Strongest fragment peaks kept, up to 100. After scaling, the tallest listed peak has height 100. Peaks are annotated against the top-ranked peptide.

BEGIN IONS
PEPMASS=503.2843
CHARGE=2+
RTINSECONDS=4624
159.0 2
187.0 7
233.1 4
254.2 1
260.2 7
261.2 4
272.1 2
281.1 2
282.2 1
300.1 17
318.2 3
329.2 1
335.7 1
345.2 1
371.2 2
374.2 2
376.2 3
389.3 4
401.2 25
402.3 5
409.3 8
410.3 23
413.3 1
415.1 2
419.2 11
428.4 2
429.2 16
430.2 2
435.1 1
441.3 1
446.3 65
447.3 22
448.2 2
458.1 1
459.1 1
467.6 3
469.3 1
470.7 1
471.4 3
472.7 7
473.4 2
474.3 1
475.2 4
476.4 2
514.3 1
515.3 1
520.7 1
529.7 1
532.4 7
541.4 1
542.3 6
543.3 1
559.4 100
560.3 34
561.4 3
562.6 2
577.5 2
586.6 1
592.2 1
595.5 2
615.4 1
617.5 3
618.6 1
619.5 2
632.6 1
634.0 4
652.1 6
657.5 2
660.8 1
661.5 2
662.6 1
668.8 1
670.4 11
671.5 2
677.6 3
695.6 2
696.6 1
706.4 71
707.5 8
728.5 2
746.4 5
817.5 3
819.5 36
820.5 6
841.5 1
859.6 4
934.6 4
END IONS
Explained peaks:
559.4: y5
706.4: y6
446.3: y4
819.5: y7
401.2: y7-18(2+)
410.3: y7(2+)
447.3: b4
300.1: b3
429.2: b4-18 or y4-17
419.2: a4
707.5: y6 isotope
187.0: b2
260.2: y2
532.4: a5
820.5: y7 isotope
746.4: b7
389.3: y3
859.6: b8
934.6: y8
617.5: b6
728.5: b7-18
272.1: a3
448.2: b4 isotope
618.6: b6 isotope
Suggested sequence: ADLFIGELK
Match probability: 0.99
Chemical formula: C47H76N10O14
Theoretical neutral mass: 1004.5542 Da
Error: -0.2 ppm
Intensity explained: 71%
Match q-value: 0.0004
From protein: Acyl carrier protein phosphodiesterase (acpD, Q600K2)
Position in protein: 21-29
Taxon: Mesomycoplasma hyopneumoniae
Measured neutral mass: 1004.554 Da
Order taken from the database: none

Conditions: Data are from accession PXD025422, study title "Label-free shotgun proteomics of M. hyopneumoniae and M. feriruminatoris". Organisms in this study: Mesomycoplasma hyopneumoniae 232 and Mycoplasma feriruminatoris. Sample conditions: strain: 232; material: cells; medium: Hayflick medium without glucose with 0.5% sodium pyruvate; time: 48 h growth. Cleavage enzyme: trypsin. Spectra were recorded on LTQ Orbitrap Velos using CID fragmentation. The fragment scans are low resolution (about ±0.5 m/z).